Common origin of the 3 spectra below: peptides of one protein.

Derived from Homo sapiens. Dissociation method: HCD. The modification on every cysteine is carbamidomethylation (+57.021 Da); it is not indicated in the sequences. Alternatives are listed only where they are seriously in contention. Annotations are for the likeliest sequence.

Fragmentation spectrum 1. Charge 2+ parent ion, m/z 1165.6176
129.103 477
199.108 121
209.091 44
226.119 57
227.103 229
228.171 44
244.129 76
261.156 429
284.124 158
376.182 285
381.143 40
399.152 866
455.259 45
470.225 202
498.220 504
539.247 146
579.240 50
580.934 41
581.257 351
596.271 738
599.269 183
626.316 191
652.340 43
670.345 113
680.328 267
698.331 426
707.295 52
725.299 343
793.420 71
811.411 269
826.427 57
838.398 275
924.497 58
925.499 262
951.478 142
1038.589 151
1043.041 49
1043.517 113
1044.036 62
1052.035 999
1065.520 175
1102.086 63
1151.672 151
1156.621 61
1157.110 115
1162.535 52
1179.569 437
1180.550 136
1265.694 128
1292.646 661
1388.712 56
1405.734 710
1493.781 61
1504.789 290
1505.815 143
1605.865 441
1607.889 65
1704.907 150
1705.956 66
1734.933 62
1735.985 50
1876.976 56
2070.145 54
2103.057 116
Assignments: 261.156 is y2, 376.182 is y3, 539.247 is y4, 596.271 is y5, 725.299 is y6, 838.398 is y7, 951.478 is y8, 1065.520 is y9, 1179.569 is y10, 1292.646 is y11, 1405.734 is y12, 1504.789 is y13, 1605.865 is y14, 1704.907 is y15, 1876.976 is y17, 2103.057 is y19, 1052.035 is y19++, 228.171 is b2, 626.316 is b6, 826.427 is b8, 925.499 is b9, 1038.589 is b10, 1151.672 is b11, 1265.694 is b12, 1734.933 is b16, 129.103 is y1-H2O, 244.129 is y2-NH3, 579.240 is y5-NH3, 707.295 is y6-H2O, 1162.535 is y10-NH3, 1388.712 is y12-NH3, 1043.041 is y19-H2O++, 1043.517 is y19-NH3++, 1156.621 is parent-H2O++, 1157.110 is parent-NH3++, 199.108 is int(PE-CO), 209.091 is int(PE-H2O), 227.103 is int(PE), 284.124 is int(PEG), 399.152 is int(PEGD), 455.259 is int(ILNN), 498.220 is int(PEGDV), 599.269 is int(PEGDVT)
Peptide: KVPEGDVTVILNNLLEGYDNK
ID confidence: firm

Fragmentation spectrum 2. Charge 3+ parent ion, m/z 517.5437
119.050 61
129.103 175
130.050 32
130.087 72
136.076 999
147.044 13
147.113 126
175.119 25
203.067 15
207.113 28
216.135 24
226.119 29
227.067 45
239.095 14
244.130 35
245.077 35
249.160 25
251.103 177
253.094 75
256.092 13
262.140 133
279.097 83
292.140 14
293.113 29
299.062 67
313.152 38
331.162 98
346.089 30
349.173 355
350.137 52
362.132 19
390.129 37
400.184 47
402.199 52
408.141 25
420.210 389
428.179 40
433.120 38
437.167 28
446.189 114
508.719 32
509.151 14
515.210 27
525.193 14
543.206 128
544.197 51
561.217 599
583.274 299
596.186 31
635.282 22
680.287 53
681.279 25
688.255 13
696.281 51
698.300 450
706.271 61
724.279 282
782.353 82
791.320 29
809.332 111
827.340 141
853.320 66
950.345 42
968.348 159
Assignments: 147.113 is y1, 262.140 is y2, 349.173 is y3, 420.210 is y4, 583.274 is y5, 292.140 is y5++, 698.300 is y6, 827.340 is y7, 216.135 is b2, 331.162 is b3, 446.189 is b4, 561.217 is b5, 724.279 is b6, 853.320 is b7, 968.348 is b8, 129.103 is y1-H2O, 130.087 is y1-NH3, 244.130 is y2-H2O, 402.199 is y4-H2O, 680.287 is y6-H2O, 681.279 is y6-NH3, 809.332 is y7-H2O, 313.152 is b3-H2O, 428.179 is b4-H2O, 543.206 is b5-H2O, 706.271 is b6-H2O, 950.345 is b8-H2O, 696.281 is a6, 203.067 is int(SD), 227.067 is int(ED-H2O), 245.077 is int(ED), 251.103 is int(DY-CO), 279.097 is int(DY), 293.113 is int(YE), 346.089 is int(DDD), 350.137 is int(DYA), 390.129 is int(DYE-H2O), 408.141 is int(DYE), 433.120 is int(SDDD), 437.167 is int(DYAS), 509.151 is int(DDDY), 136.076 is imm(Y)
Peptide: KSDDDYEDYASN(deam)K
ID confidence: firm

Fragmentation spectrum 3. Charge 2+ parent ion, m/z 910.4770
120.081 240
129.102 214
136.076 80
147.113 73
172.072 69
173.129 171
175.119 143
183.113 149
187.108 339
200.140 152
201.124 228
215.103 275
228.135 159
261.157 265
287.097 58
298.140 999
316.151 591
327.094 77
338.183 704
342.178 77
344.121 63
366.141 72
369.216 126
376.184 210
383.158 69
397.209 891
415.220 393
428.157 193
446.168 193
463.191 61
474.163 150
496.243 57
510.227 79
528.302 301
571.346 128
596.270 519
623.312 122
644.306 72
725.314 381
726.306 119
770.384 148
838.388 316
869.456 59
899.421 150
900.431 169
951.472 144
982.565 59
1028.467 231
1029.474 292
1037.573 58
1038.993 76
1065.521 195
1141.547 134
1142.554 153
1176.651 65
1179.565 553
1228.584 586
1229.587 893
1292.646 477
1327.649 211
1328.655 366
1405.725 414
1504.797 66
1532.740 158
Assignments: 147.113 is y1, 261.157 is y2, 376.184 is y3, 596.270 is y5, 725.314 is y6, 838.388 is y7, 951.472 is y8, 1065.521 is y9, 1179.565 is y10, 1292.646 is y11, 1405.725 is y12, 1504.797 is y13, 215.103 is b2, 316.151 is b3, 415.220 is b4, 528.302 is b5, 982.565 is b9, 129.102 is y1-H2O, 298.140 is b3-H2O, 397.209 is b4-H2O, 187.108 is a2, 173.129 is int(VT-CO), 183.113 is int(VT-H2O), 200.140 is int(LN-CO), 201.124 is int(VT), 228.135 is int(LN), 342.178 is int(LNN), 136.076 is imm(Y)
Peptide: DVTVILNNLLEGYDNK
ID confidence: firm

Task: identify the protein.
Gamma-aminobutyric acid receptor subunit gamma-2 (GABRG2, P18507).

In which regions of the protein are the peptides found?
KSDDDYEDYASNK (41-53), KVPEGDVTVILNNLLEGYDNK (60-80), DVTVILNNLLEGYDNK (65-80).

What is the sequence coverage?
Sequence coverage is 7% (34 of 475 residues).